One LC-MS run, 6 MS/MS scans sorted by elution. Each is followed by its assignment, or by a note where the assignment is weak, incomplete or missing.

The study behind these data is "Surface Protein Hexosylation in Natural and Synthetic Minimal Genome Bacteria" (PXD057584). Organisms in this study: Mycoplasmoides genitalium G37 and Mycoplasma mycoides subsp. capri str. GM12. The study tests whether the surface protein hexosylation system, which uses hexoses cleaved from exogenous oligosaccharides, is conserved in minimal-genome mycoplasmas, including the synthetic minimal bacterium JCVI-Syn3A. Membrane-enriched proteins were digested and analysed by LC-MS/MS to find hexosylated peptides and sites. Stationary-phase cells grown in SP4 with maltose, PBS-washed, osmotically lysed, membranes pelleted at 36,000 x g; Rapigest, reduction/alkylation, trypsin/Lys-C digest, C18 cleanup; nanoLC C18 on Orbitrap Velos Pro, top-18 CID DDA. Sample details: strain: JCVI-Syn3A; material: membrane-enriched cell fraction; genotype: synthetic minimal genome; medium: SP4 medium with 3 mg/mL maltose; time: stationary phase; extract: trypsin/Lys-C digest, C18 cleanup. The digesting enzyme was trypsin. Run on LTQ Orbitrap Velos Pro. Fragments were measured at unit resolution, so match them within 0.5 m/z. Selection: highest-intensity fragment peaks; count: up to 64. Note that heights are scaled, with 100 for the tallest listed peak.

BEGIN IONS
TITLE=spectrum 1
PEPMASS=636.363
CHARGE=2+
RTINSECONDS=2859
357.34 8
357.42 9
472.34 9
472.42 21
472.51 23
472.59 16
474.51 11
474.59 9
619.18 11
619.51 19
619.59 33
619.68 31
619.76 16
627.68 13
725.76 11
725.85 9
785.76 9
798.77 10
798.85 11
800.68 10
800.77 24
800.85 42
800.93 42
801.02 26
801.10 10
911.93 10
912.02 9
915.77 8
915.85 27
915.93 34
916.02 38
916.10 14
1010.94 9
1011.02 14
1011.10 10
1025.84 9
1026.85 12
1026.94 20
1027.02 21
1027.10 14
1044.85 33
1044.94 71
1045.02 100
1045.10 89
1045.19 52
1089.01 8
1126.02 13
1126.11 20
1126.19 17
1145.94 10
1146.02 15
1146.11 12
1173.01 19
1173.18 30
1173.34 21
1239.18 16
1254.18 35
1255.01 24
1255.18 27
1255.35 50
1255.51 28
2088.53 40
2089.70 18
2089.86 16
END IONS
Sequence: VKEN[Deamidated]NLVIVDK
Assignment confidence: medium
Lower-ranked matches: none
Peak annotations: 474.51 -> y4, 800.93 -> y7, 915.93 -> y8, 1045.02 -> y9, 1173.01 -> y10, 357.42 -> b3, 472.51 -> b4, 798.85 -> b7, 911.93 -> b8, 1011.02 -> b9, 1126.11 -> b10, 1026.94 -> y9-H2O, 627.68 -> precursor-H2O^2

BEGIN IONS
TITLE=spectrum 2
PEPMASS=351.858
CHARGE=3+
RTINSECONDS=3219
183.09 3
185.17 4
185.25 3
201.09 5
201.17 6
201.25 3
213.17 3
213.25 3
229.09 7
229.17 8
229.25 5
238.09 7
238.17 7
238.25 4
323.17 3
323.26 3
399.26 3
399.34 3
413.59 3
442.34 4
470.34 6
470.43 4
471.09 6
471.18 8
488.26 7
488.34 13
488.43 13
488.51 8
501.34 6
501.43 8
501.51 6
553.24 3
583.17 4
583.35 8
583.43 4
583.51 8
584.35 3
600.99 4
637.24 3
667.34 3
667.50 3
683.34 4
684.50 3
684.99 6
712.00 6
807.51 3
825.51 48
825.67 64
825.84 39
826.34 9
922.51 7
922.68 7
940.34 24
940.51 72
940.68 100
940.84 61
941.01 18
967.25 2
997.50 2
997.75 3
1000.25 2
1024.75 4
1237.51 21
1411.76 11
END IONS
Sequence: LDLELADHK
Assignment confidence: fairly high
Lower-ranked matches: none
Peak annotations: 399.26 -> y3, 470.34 -> y4, 583.35 -> y5, 825.67 -> y7, 940.68 -> y8, 229.17 -> b2, 807.51 -> y7-H2O, 201.17 -> a2

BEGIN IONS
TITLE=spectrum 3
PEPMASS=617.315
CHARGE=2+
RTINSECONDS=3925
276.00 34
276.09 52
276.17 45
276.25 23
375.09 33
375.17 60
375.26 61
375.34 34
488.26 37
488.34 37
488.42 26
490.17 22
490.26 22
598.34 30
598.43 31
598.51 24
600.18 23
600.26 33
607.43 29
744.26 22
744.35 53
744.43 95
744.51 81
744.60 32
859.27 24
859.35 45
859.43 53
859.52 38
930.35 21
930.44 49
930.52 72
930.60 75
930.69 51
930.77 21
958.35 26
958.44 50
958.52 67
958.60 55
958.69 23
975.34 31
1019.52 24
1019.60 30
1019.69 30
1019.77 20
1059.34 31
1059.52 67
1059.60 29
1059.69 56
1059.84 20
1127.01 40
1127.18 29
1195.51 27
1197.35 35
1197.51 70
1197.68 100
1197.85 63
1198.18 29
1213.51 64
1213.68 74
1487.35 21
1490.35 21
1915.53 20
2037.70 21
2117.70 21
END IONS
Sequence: SSEWQQLVTR
Assignment confidence: high
Lower-ranked matches: none
Peak annotations: 276.25 -> y2, 375.26 -> y3, 488.34 -> y4, 744.43 -> y6, 930.60 -> y7, 1059.52 -> y8, 490.17 -> b4, 859.43 -> b7, 958.52 -> b8, 598.51 -> y5-H2O, 600.26 -> b5-H2O

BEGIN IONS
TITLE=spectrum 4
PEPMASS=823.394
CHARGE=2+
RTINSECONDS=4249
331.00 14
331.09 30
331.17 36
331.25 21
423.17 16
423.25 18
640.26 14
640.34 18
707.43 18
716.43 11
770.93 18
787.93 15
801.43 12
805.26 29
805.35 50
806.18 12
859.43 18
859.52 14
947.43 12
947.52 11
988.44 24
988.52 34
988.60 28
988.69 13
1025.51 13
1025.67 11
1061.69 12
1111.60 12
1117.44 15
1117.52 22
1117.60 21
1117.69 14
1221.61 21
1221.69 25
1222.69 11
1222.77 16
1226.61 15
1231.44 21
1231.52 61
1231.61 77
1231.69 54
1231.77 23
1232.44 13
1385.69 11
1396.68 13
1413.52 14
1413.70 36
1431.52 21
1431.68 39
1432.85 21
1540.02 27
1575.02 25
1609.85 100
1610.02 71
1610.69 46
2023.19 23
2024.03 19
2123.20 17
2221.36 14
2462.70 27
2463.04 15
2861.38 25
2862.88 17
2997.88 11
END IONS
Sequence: ITTVNEEC[Carbamidomethyl]FEYIK
Assignment confidence: fairly high
Lower-ranked matches: none
Peak annotations: 423.25 -> y3, 859.43 -> y6, 988.52 -> y7, 1117.52 -> y8, 1231.61 -> y9, 1431.68 -> y11, 716.43 -> y11^2, 947.43 -> b8, 707.43 -> y11-H2O^2, 640.34 -> b6-H2O, 1432.85 -> y11 13C

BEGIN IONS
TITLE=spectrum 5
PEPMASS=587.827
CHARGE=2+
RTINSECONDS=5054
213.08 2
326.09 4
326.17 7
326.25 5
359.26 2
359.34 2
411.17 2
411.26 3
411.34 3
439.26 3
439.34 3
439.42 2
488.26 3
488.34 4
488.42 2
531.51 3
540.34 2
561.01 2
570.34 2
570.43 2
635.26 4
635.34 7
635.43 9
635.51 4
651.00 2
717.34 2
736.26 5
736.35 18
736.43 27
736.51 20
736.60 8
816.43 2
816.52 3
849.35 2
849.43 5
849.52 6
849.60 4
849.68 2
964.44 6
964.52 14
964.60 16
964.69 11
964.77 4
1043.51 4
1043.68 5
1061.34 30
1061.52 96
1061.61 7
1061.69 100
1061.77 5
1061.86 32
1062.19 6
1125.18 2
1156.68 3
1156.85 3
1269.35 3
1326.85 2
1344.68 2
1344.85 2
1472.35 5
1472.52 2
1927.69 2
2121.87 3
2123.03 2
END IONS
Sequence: IPDITFELAR
Assignment confidence: high
Lower-ranked matches: none
Peak annotations: 359.26 -> y3, 488.34 -> y4, 635.43 -> y5, 736.43 -> y6, 849.52 -> y7, 964.60 -> y8, 1061.69 -> y9, 531.51 -> y9^2, 326.17 -> b3, 439.26 -> b4, 540.34 -> b5, 816.52 -> b7, 1043.68 -> y9-H2O, 411.26 -> a4

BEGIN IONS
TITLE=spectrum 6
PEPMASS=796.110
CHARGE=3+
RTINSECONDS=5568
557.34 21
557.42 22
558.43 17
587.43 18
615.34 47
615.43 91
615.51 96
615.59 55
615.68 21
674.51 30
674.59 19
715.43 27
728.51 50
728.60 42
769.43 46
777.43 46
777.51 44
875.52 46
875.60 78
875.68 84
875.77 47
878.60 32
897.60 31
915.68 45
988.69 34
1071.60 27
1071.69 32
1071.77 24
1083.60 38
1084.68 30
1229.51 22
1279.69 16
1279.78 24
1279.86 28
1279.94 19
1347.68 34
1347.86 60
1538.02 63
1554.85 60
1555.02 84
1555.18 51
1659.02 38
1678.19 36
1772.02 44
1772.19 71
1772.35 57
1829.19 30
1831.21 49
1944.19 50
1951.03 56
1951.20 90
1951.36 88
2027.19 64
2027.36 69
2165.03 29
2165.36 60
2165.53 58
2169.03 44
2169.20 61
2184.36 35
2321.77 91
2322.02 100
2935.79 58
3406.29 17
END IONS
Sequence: [Carbamidomethyl]-SGIKNPDKPIGSFLFLGPTGVGK
Assignment confidence: medium
Lower-ranked matches: none
Peak annotations: 615.51 -> y7, 728.51 -> y8, 875.68 -> y9, 988.69 -> y10, 1279.86 -> y13, 1944.19 -> y19, 557.42 -> b5, 769.43 -> b7, 897.60 -> b8, 1659.02 -> b15, 1772.19 -> b16, 1829.19 -> b17, 2027.36 -> b19